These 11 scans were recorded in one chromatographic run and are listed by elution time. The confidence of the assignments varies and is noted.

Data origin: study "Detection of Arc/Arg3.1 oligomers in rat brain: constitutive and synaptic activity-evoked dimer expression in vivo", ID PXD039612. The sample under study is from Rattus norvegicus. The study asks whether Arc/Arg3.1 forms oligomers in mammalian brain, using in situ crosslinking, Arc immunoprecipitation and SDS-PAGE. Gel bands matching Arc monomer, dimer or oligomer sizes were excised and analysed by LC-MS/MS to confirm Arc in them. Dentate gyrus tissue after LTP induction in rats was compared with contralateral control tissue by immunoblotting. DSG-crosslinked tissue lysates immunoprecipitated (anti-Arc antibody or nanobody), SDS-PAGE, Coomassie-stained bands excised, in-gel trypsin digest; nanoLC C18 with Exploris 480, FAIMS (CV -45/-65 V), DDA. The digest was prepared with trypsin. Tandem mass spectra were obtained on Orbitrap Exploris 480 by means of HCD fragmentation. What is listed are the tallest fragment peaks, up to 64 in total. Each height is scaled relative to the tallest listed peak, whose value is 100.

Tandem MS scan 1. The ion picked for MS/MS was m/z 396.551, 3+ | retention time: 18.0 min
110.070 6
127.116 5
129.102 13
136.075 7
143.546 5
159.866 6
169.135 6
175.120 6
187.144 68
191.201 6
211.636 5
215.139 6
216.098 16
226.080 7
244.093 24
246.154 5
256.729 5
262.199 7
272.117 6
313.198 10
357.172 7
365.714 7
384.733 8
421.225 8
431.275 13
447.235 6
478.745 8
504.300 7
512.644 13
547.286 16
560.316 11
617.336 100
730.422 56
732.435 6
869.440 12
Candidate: TINELGEK(cam)AR - leaning, 75%
Peaks accounted for:
y5: 617.336
a2: 187.144
y6: 730.422
int(NE): 244.093
int(NE-CO): 216.098
y3: 431.275
y4: 560.316
y8-NH3++: 478.745
y7-H2O++: 421.225
int(NE-H2O): 226.080
y6++: 365.714
y1: 175.120
b2: 215.139
y2: 246.154

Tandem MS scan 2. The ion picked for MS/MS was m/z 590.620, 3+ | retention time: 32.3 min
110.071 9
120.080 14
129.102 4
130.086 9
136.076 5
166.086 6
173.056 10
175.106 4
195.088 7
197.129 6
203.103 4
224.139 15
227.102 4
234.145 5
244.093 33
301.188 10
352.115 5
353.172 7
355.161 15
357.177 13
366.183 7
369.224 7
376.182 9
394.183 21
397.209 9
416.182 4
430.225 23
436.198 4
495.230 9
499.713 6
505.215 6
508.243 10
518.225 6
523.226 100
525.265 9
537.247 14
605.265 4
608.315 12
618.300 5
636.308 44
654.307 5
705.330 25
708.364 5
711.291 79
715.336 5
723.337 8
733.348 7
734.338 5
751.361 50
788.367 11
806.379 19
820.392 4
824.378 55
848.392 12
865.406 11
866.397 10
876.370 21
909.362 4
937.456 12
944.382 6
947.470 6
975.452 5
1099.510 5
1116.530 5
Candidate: no confident match

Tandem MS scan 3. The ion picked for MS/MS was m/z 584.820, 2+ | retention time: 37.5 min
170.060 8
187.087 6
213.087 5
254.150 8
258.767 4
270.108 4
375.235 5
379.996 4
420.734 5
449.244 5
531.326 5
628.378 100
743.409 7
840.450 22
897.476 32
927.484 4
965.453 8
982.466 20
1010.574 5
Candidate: ASLGPDPGVTVR - confident, 99%
Peaks accounted for:
y6: 628.378
y9: 897.476
y8: 840.450
b3-H2O: 254.150
y7: 743.409
y5: 531.326
y3: 375.235
int(PD): 213.087
y8++: 420.734
y9++: 449.244
y10: 1010.574
int(GPD): 270.108

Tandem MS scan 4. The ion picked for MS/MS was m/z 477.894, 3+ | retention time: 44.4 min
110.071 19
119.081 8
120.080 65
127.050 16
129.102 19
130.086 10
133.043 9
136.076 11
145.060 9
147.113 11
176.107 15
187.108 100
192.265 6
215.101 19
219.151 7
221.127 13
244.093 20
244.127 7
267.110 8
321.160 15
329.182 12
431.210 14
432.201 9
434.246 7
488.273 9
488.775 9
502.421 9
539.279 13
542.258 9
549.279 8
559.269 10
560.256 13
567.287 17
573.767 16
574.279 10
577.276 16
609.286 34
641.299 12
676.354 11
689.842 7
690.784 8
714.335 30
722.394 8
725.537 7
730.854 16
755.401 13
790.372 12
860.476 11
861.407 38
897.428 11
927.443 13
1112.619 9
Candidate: DVAGDIFHQQC(pam)K - fairly confident, 90%
Taxon: Rattus norvegicus
Peaks accounted for:
a2: 187.108
F immonium: 120.080
y6: 861.407
y10++: 609.286
y5: 714.335
int(AGD): 244.093
y1-H2O: 129.102
H immonium: 110.071
b2: 215.101
y9++: 573.767
y4: 577.276
y2: 321.160
y6++: 431.210
y4-NH3: 560.256
y1: 147.113
y4-H2O: 559.269
y1-NH3: 130.086

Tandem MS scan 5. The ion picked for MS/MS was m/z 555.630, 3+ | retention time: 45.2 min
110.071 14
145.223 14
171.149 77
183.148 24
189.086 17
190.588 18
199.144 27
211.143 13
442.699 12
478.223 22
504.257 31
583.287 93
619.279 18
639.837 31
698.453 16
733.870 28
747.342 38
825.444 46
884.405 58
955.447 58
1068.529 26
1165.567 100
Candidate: no reliable match

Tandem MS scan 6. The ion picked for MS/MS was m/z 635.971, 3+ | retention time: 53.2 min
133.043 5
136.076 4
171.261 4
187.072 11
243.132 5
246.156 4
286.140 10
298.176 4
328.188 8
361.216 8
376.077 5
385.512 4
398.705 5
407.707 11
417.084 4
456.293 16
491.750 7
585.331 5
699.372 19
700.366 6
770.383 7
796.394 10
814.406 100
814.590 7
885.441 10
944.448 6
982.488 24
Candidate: GEVITTYC(cam)PAN(deam)NEPIAR - leaning, 80% or GEVITTYC(cam)PANN(deam)EPIAR - doubtful, 15%
Taxon: Rattus norvegicus
Peaks accounted for (first sequence):
y7: 814.406
y9: 982.488
y6: 699.372
y4: 456.293
y7++: 407.707
b2: 187.072
b3: 286.140
y7-H2O: 796.394
y8: 885.441
y9++: 491.750
C(cam) immonium: 133.043
y5: 585.331
y7-H2O++: 398.705
Y immonium: 136.076
y2: 246.156

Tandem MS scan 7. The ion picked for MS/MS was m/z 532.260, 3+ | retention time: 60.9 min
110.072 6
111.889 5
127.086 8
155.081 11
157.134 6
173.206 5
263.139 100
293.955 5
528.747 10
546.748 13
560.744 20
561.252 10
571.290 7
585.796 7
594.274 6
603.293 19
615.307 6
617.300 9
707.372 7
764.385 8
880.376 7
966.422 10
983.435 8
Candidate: GPSSEAM(ox)HLGHLVPF - leaning, 75%
Peaks accounted for:
y2: 263.139
b11++: 560.744
b2: 155.081
b12++: 617.300
b10: 983.435
a2: 127.086
H immonium: 110.072

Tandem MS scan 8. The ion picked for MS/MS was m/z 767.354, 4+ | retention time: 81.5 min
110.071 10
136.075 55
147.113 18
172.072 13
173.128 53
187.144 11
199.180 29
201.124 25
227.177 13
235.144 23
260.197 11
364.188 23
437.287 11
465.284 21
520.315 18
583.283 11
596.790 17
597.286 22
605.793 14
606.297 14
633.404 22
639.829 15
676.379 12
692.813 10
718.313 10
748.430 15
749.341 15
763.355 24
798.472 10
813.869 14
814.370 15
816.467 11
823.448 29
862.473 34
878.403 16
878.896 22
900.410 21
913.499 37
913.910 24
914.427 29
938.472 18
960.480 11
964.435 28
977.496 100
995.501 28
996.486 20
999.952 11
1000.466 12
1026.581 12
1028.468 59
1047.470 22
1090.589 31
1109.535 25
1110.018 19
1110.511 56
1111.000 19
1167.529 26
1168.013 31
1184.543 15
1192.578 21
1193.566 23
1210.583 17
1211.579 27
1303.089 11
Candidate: SIYVGNVDYGATAEELEAHFHGC(cam)GSVNR(me) - leaning, 80%
Peaks accounted for:
y19++: 1028.468
Y immonium: 136.075
a2: 173.128
y17++: 964.435
y21++: 1167.529
b2: 201.124
y7: 763.355
y16++: 913.910
b3: 364.188
y9: 1047.470
y8: 900.410
y20++: 1110.018
y15++: 878.403
y13++: 749.341
y14++ isotope: 814.370
y10: 1184.543
y14++: 813.869
y18++: 999.952
H immonium: 110.071
y12++: 692.813

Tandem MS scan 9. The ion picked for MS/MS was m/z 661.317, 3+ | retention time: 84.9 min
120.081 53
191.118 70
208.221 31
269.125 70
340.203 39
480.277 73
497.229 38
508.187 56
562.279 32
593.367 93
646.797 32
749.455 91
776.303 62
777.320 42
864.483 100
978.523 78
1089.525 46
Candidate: AFC(cam)EPGNVENN(deam)GVLSFVK - fairly confident, 90%
Taxon: Rattus norvegicus
Peaks accounted for:
y8: 864.483
y5: 593.367
y7: 749.455
y9: 978.523
y4: 480.277
int(PGN): 269.125
a2: 191.118
b7: 776.303
b4: 508.187
F immonium: 120.081

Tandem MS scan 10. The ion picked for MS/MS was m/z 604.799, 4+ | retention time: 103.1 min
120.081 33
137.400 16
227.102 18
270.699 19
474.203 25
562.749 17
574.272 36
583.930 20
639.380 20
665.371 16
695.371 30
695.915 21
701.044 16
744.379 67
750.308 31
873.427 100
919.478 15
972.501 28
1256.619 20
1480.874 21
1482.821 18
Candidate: PGM(ox)TAFEPEALGNLVEGLDFHR - leaning, 75% or P(ox)GMTAFEPEALGNLVEGLDFHR - doubtful, 15%
Taxon: Rattus norvegicus
Peaks accounted for (first sequence):
y7: 873.427
y6: 744.379
y4: 574.272
F immonium: 120.081
b7: 750.308
y8: 972.501
b5: 474.203
y11: 1256.619
int(EP): 227.102

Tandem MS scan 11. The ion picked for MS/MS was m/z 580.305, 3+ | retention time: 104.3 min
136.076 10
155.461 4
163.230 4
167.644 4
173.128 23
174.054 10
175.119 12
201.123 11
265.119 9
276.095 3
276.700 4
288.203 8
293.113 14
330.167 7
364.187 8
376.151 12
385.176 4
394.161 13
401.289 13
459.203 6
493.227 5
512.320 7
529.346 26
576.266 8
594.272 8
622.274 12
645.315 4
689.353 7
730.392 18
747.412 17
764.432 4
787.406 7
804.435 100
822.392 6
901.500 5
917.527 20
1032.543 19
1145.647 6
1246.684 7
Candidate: TVYETLDIGW(diox)QLLR - fairly confident, 90%
Taxon: Rattus norvegicus
Peaks accounted for:
y6: 804.435
y4: 529.346
a2: 173.128
y7: 917.527
y8: 1032.543
y5-NH3: 730.392
y5: 747.412
int(YE): 293.113
int(YET): 394.161
y3: 401.289
y1: 175.119
int(YET-H2O): 376.151
b2: 201.123
Y immonium: 136.076
int(YE-CO): 265.119
b5-H2O: 576.266
b5: 594.272
b3: 364.187
y2: 288.203
y6-NH3: 787.406
int(TLD): 330.167
y10: 1246.684
b6-H2O: 689.353
y4-NH3: 512.320
b7: 822.392
y9: 1145.647
b4: 493.227